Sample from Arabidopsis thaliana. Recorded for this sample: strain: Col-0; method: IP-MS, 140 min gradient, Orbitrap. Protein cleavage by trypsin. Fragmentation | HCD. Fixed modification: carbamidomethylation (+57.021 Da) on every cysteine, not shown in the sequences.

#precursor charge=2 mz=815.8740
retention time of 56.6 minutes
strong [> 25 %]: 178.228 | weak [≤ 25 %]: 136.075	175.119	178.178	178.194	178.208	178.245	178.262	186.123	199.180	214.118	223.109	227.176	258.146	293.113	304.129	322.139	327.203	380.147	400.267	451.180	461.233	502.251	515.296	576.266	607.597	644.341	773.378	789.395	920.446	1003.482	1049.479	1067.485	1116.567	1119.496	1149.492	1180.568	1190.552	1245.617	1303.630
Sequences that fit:
1. ASYELM(ox)FEEDRPK [secure]
Modifications: oxidation on M6 | Elemental formula: C71H107N17O25S | Calculated mass: 1629.7345 Da | Mass error: -0.6 ppm | Matched intensity: 36% | Cleavages seen: 8 of 12 | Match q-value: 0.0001 | Neutral mass: 1629.733 Da
Labelled peaks: 136.075 -> Imm-Y; 304.129 -> b3-H2O; 322.139 -> b3; 380.147 -> int. SYE; 400.267 -> y3; 451.180 -> b4; 515.296 -> y4; 644.341 -> y5; 773.378 -> y6; 920.446 -> y7; 1003.482 -> y8-CH4SO; 1049.479 -> y8-H2O; 1067.485 -> y8; 1116.567 -> y9-CH4SO; 1180.568 -> y9; 1245.617 -> y10-CH4SO